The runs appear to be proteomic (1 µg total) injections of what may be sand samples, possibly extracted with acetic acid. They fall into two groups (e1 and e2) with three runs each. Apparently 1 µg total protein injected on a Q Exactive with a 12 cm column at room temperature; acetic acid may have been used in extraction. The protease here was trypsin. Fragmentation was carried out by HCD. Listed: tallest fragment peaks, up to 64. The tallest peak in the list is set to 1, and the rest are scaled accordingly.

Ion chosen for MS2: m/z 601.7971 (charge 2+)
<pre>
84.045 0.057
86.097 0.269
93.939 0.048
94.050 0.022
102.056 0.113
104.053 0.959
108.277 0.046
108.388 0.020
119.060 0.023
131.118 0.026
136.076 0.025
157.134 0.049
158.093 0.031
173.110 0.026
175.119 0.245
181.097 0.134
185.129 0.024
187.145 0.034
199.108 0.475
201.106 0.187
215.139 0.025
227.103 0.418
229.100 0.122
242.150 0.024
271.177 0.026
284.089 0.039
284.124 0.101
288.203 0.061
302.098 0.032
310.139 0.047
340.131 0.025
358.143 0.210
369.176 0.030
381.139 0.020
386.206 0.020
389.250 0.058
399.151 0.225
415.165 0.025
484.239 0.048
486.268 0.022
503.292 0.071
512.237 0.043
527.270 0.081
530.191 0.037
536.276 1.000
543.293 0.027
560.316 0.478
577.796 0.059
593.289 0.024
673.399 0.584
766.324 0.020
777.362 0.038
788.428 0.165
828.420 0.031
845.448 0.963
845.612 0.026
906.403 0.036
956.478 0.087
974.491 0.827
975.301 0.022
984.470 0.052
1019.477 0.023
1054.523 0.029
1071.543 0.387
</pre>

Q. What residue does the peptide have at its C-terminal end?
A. It is arginine (R).

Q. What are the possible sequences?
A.
#1 MPEGDLGNTIR: secure, 99%

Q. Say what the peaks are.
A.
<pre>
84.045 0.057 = imm. E-H2O
86.097 0.269 = imm. L/I
93.939 0.048 = unknown
94.050 0.022 = unknown
102.056 0.113 = imm. E
104.053 0.959 = imm. M
108.277 0.046 = unknown
108.388 0.020 = unknown
119.060 0.023 = unknown
131.118 0.026 = unknown
136.076 0.025 = unknown
157.134 0.049 = unknown
158.093 0.031 = y1-NH3
173.110 0.026 = unknown
175.119 0.245 = y1
181.097 0.134 = unknown
185.129 0.024 = unknown
187.145 0.034 = int. TI-CO
199.108 0.475 = int. PE-CO
201.106 0.187 = a2
215.139 0.025 = int. TI
227.103 0.418 = int. PE
229.100 0.122 = b2
242.150 0.024 = unknown
271.177 0.026 = y2-NH3
284.089 0.039 = int. EGD-H2O
284.124 0.101 = int. PEG
288.203 0.061 = y2
302.098 0.032 = int. EGD
310.139 0.047 = unknown
340.131 0.025 = b3-H2O
358.143 0.210 = b3
369.176 0.030 = unknown
381.139 0.020 = unknown
386.206 0.020 = y7-NH3 2+
389.250 0.058 = y3
399.151 0.225 = int. PEGD
415.165 0.025 = b4
484.239 0.048 = unknown
486.268 0.022 = y4-NH3
503.292 0.071 = y4
512.237 0.043 = int. PEGDL
527.270 0.081 = y10-H2O 2+
530.191 0.037 = b5
536.276 1.000 = y10 2+
543.293 0.027 = y5-NH3
560.316 0.478 = y5
577.796 0.059 = unknown
593.289 0.024 = unknown
673.399 0.584 = y6
766.324 0.020 = unknown
777.362 0.038 = unknown
788.428 0.165 = y7
828.420 0.031 = y8-NH3
845.448 0.963 = y8
845.612 0.026 = unknown
906.403 0.036 = unknown
956.478 0.087 = y9-H2O
974.491 0.827 = y9
975.301 0.022 = unknown
984.470 0.052 = unknown
1019.477 0.023 = unknown
1054.523 0.029 = y10-NH3
1071.543 0.387 = y10
</pre>

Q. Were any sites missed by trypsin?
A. Zero missed sites.

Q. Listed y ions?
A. y1, y2, y3, y4, y5, y6, y7, y8, y9 and y10.

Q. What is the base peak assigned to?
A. Ion y10 2+ is the peak at m/z 536.276: the last 10 residues (PEGDLGNTIR), charge 2+.

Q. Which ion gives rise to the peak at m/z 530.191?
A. m/z 530.191 is due to b5, that is, the first 5 residues (MPEGD), charge 1+.